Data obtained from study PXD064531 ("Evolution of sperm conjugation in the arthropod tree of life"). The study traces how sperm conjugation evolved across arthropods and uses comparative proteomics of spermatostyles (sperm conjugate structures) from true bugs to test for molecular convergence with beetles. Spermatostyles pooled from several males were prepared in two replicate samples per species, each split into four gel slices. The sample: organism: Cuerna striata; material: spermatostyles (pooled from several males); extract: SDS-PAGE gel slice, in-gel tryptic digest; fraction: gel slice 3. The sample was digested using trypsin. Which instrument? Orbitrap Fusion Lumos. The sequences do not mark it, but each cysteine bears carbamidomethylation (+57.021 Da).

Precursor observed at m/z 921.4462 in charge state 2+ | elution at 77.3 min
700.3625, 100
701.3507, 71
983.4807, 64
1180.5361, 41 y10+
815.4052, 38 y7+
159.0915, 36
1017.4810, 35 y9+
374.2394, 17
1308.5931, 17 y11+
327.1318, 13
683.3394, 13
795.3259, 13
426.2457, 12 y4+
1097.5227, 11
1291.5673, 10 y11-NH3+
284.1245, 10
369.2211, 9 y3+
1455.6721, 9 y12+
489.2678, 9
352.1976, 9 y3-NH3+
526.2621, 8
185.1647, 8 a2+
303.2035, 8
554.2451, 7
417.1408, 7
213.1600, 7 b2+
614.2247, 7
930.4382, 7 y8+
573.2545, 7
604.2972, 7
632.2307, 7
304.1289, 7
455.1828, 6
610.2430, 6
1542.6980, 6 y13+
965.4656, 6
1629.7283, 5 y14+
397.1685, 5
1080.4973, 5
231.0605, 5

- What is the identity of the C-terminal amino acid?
  R, arginine.

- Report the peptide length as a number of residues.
  The peptide has 16 residues.

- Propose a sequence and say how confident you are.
  VLSSFQYSDFNQGPPR
P(correct): 99%

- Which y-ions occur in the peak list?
  y3, y4, y7, y8, y9, y10, y11, y12, y13 and y14.